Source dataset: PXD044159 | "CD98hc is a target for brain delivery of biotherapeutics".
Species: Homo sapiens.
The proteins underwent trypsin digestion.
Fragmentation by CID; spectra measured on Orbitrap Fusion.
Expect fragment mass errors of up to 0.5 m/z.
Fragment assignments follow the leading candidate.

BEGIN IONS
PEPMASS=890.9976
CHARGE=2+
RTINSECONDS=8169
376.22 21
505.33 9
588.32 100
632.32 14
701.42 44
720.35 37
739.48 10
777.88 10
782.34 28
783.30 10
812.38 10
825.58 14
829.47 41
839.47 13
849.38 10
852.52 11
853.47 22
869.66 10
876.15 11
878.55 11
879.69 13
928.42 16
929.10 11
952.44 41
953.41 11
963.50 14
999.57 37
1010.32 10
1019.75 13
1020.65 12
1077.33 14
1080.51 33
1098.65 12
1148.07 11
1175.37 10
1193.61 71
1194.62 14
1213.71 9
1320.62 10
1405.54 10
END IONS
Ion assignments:
| m/z | ion |
|---|---|
| 376.22 | y1 +K[+229.1629] |
| 588.32 | y3 +PD |
| 701.42 | y4 +L |
| 829.47 | y5 +Q |
| 928.42 | y6 +V |
| 999.57 | y7 +A |
| 1098.65 | y8 +V |
| 1213.71 | y9 +D |
| 720.35 | y11++ +PE |
| 777.88 | y12++ +D |
| 782.34 | b7 |
| 853.47 | b8 +A |
| 952.44 | b9 +V |
| 1080.51 | b10 +Q |
| 1193.61 | b11 +L |
| 1405.54 | b13 +PD |
| 812.38 | y5-NH3 |
| 825.58 | y13-H2O++ |
| 783.30 | b7 iso1 |
| 953.41 | b9 iso1 |
| 1194.62 | b11 iso1 |
Ranked matches:
1) LLDPEDVAVQLPDK[+229.1629] (confidence 0.99)
Elemental formula: C77[13C]4H134N17[15N]O26 | Theoretical neutral mass: 1779.9821 Da | Precursor mass error: -0.8 ppm | From protein: Utrophin (UTRN, P46939) | Observed mass: 1779.981 Da | Order not shown by the fragments: P4-E5, P12-D13